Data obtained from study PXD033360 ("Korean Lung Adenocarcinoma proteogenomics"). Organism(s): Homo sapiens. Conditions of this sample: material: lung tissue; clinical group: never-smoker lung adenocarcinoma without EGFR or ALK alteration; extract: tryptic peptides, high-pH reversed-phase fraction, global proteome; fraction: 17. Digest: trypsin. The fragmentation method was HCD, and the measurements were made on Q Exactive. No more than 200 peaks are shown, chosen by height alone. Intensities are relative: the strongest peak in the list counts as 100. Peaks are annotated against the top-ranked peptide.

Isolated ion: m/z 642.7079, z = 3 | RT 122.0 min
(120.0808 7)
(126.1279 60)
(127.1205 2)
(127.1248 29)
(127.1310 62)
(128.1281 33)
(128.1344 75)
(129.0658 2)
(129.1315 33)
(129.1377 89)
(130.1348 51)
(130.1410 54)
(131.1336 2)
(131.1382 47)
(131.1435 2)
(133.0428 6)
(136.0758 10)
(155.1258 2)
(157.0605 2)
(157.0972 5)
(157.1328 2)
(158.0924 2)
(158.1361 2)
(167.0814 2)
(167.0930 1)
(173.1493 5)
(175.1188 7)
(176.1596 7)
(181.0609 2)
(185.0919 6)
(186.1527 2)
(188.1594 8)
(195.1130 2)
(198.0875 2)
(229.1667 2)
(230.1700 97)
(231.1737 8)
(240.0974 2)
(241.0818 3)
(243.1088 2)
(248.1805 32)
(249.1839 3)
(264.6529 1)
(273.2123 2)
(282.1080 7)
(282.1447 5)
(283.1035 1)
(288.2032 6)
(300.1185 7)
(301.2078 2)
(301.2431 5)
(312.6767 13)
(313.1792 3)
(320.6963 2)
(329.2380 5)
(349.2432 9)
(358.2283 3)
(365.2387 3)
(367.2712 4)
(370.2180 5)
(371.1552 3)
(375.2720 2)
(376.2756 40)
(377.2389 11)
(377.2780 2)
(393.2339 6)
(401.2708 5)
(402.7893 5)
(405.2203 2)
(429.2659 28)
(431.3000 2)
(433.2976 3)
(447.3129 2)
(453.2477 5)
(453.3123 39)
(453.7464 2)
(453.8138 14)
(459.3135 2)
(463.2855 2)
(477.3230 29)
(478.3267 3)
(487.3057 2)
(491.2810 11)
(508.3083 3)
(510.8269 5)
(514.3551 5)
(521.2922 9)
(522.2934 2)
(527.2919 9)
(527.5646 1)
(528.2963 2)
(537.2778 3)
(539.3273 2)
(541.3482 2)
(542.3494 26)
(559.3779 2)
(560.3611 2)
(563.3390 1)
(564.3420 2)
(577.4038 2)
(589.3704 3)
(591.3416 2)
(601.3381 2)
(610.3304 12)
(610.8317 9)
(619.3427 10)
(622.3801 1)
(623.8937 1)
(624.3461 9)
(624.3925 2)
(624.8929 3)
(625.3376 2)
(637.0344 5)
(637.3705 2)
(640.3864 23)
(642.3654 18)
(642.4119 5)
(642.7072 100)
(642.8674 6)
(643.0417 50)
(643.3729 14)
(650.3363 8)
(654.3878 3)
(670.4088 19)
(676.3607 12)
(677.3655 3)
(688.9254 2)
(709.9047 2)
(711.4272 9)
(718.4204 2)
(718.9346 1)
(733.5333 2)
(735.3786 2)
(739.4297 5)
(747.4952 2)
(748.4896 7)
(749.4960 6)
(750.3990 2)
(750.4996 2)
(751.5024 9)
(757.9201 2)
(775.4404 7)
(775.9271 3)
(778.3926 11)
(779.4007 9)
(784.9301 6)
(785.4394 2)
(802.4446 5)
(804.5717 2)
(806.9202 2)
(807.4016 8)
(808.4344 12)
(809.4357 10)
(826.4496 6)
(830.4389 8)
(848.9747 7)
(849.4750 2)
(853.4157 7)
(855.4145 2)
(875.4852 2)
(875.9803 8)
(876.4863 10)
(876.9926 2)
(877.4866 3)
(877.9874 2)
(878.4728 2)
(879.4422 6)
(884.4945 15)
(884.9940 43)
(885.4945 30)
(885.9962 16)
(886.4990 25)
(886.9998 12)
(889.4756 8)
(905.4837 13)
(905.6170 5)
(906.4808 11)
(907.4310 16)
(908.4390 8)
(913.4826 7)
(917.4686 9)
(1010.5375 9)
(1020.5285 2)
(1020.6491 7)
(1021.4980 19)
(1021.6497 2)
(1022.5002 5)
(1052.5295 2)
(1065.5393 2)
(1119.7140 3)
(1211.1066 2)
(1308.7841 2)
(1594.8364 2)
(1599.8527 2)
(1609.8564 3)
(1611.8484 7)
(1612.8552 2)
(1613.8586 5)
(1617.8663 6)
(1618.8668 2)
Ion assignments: 642.7072 precursor+++, 230.1700 cleaved tag, 129.1377 reporter ion, 128.1344 reporter ion, 127.1310 reporter ion, 126.1279 reporter ion, 130.1410 reporter ion, 130.1348 reporter ion, 643.0417 precursor+++ isotope, 131.1382 reporter ion, 376.2756 y1, 453.3123 y4++, 129.1315 reporter ion, 128.1281 reporter ion, 127.1248 reporter ion, 1021.4980 b7, 643.3729 precursor+++ 2nd isotope, 453.8138 y4++ isotope, 676.3607 b4, 377.2389 b1, 491.2810 b2, 619.3427 b3, 349.2432 a1, 807.4016 b5, 231.1737 cleaved tag isotope, 775.4404 y10++, 1020.6491 y5, 120.0808 imm F, 1022.5002 b7 isotope, 905.6170 y4, 637.0344 precursor-NH3+++, 402.7893 y3++, 510.8269 y5++, 367.2712 y2++, 775.9271 b10++, 654.3878 y8++, 677.3655 b4 isotope, 1119.7140 y6, 804.5717 y3, 591.3416 a3, 377.2780 y1 isotope, 733.5333 y2, 1021.6497 y5 isotope, 718.4204 y9++, 131.1435 reporter ion, 131.1336 reporter ion, 560.3611 y6++, 463.2855 a2, 709.9047 y9-NH3++, 127.1205 reporter ion, 637.3705 precursor-NH3+++ isotope
Candidates, best first: {"(tmt)-FNQGMVDTAK(tmt)K(tmt)": "99%"}
Molecular formula: C77[13C]12H147N18[15N]3O23S | Theoretical neutral mass: 1925.1013 Da | Backbone bonds with an ion: 10 of 10 | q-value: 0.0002 | Taxon: Homo sapiens